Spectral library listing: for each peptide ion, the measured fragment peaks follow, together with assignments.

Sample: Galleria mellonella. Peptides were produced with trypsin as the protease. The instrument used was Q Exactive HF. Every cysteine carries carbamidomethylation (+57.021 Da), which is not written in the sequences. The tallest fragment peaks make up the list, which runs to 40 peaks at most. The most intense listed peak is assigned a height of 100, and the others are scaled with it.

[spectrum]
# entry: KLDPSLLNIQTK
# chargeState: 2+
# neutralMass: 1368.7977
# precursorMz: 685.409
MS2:
204.087|14
224.177|10 "b2-H2O"
228.135|15 "int LN"
233.165|14
242.186|9 "b2"
248.161|25 "y2"
280.167|8 "int PSL-H2O"
298.177|16 "int PSL"
329.220|10 "a3"
336.120|8
339.204|17 "b3-H2O"
357.215|67 "b3"
358.212|24 "y3-H2O"
359.193|13 "y3-NH3"
376.220|8 "y3"
489.304|12 "y4"
508.280|9
525.304|13 "int PSLLN"
526.294|11
533.762|8
586.265|11
603.345|20 "y5"
638.390|8 "int PSLLNI"
640.329|9
676.902|11 "precursor-NH3 2+"
716.435|18 "y6"
767.465|13 "b7"
786.422|11
820.406|15
829.520|10 "y7"
881.505|21 "b8"
883.491|12
916.551|11 "y8"
923.950|9
929.443|8
995.597|15 "y9-H2O"
996.576|13 "y9-NH3"
1013.601|100 "y9"
1128.631|36 "y10"
1241.711|16 "y11"
Match confidence: 99%

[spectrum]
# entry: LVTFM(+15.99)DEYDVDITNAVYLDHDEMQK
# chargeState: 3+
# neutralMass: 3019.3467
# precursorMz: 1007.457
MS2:
204.087|20
213.160|44 "b2"
214.087|15
216.099|13 "int TN"
221.130|43
245.078|15 "int DE"
263.070|28 "int M(+15.99)D"
279.134|15
287.136|14 "int TNA"
296.198|19 "b3-H2O"
314.209|30 "b3"
392.113|29 "int M(+15.99)DE"
511.187|14 "int TFM(+15.99)D"
535.255|18 "y4"
589.759|14 "y9 2+"
622.229|17
650.283|15 "y5"
762.327|16
773.308|13
787.341|44 "y6"
884.338|14
902.365|44 "y7"
1003.454|26 "y17 2+"
1015.461|48 "b8"
1016.449|23
1032.415|13
1084.994|23 "y18 2+"
1160.505|15 "y9-H2O"
1178.515|100 "y9"
1207.534|17
1277.586|49 "y10"
1280.588|20
1348.624|26 "y11"
1380.788|17
1462.671|27 "y12"
1563.718|37 "y13"
1564.710|42 "y13 iso1"
1677.820|17
1791.837|18 "y15"
1793.826|14
Match confidence: 99%

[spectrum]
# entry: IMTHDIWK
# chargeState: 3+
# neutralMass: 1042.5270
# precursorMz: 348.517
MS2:
205.101|42
215.139|13
217.138|29 "a2"
221.104|21
233.096|18
239.114|57
244.166|20
249.098|20
253.093|96
260.197|24
262.636|14
288.171|22
293.185|16
298.155|14
301.188|24
316.163|14 "y2-NH3"
326.172|33
333.193|79 "y2"
336.130|18 "int THD-H2O"
354.142|100 "int THD"
366.178|74 "int HDI"
400.210|68 "y6 2+"
405.722|15
414.270|15
439.233|15
446.278|34 "y3"
465.731|20 "y7 2+"
467.226|56 "int THDI"
471.269|25
485.182|93 "int MTHD"
524.258|17
552.258|25 "int HDIW"
561.301|73 "y4"
562.319|27
570.270|24 "a5"
585.364|33
598.268|37 "b5"
653.309|16
698.363|73 "y5"
799.410|57 "y6"
Match confidence: 99%